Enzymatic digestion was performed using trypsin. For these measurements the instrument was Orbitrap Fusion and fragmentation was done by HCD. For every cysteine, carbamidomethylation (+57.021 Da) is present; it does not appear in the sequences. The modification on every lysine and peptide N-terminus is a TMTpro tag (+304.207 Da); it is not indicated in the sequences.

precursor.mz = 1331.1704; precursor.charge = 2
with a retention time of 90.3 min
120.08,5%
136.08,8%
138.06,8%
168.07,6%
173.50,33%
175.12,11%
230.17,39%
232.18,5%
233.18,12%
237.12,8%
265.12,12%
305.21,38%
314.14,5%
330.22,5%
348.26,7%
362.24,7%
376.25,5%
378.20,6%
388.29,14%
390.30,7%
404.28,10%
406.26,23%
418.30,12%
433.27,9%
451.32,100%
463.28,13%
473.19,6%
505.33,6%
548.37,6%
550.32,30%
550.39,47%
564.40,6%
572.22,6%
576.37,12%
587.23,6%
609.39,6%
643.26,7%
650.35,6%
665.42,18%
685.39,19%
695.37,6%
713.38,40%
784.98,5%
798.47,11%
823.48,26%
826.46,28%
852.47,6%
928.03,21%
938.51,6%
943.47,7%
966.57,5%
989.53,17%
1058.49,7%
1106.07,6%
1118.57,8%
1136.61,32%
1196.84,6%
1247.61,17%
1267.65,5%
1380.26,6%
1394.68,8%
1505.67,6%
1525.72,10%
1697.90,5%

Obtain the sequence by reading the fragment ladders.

The precursor at m/z 1331.1704 with charge 2+ has a neutral mass of 2660.326 Da.

y ladder (C-terminus first), start = water + proton (19.018):
y1 451.32: +432.30 = K(+304.21)
y2 550.39: +99.07 = V
y3 665.42: +115.03 = D
y5 823.48: +158.06 = a gap that fits A + S, or G + T (order open)
y6 938.51: +115.03 = D
y8 1136.61: +198.10 = a gap that fits P + T (order open)
y9 1267.65: +131.04 = M
From the final y ion to the whole peptide (MH+): 1393.68 = a gap, not read here

b-ion ladder, read starting at the N-terminus, from a single proton (1.007):
b1 406.26: +405.25 = T with the terminal +304.21
b2 463.28: +57.02 = G
b3 550.32: +87.04 = S
b4 713.38: +163.06 = Y
b5 826.46: +113.08 = L/I
b6 989.53: +163.07 = Y
b7 1118.57: +129.04 = E
b8 1247.61: +129.04 = E
b9 1394.68: +147.07 = F
b10 1525.72: +131.04 = M

These steps get as far as TGSYLYEEFM(198.10 Da)D(158.06 Da)DVK, leaving the gaps open. Read L as L or I.

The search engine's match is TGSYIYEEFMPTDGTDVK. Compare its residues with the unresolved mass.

PT accounts for the 198.10 gap (calc. 198.100).
GT accounts for the 158.06 gap (calc. 158.069).
Its calculated mass is 2660.318 Da, and the precursor gives 2660.326.

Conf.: confident
Annotated peaks: 120.08 imm F, 136.08 imm Y, 305.21 tag ion, 314.14 PTD internal, 406.26 b1+, 451.32 y1+, 463.28 b2+, 550.32 b3+, 550.39 y2+, 587.23 PTDGTD internal, 665.42 y3+, 685.39 a4+, 695.37 b4-H2O+, 713.38 b4+, 798.47 a5+, 823.48 y5+, 826.46 b5+, 938.51 y6+, 989.53 b6+, 1118.57 b7+, 1136.61 y8+, 1247.61 b8+, 1267.65 y9+, 1394.68 b9+, 1525.72 b10+